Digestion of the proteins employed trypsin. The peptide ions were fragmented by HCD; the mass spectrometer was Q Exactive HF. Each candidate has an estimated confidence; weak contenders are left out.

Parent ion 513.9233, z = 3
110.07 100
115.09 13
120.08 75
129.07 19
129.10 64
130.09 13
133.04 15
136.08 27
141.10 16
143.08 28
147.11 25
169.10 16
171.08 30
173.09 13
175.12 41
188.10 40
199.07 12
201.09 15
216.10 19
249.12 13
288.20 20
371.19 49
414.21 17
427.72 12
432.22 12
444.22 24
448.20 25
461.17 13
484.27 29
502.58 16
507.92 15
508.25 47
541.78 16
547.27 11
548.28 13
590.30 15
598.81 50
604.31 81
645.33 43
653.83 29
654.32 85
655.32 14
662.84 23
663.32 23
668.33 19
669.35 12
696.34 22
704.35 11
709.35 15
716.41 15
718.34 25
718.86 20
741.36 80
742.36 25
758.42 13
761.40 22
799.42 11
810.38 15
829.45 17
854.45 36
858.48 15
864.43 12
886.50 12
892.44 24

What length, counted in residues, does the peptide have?
Number of residues: 13.

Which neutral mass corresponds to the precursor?
(m/z − 1.00728) × 3 = 1538.748 Da.

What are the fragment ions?
110.07 [Imm-H], 654.32 [y11-NH3++], 604.31 [y5], 741.36 [y6], 598.81 [y10++], 371.19 [y6++], 508.25 [p-NH3+++], 175.12 [y1], 188.10 [a2], 854.45 [y7], 653.83 [y11-H2O++], 484.27 [y8++], 662.84 [y11++], 216.10 [b2], 541.78 [y9++], 590.30 [y10-NH3++], 507.92 [p-H2O+++], 427.72 [y7++], 199.07 [b2-NH3], 704.35 [y12-H2O++]

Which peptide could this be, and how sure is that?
{"NTQNDLLHSENVR": "very high, 99%"}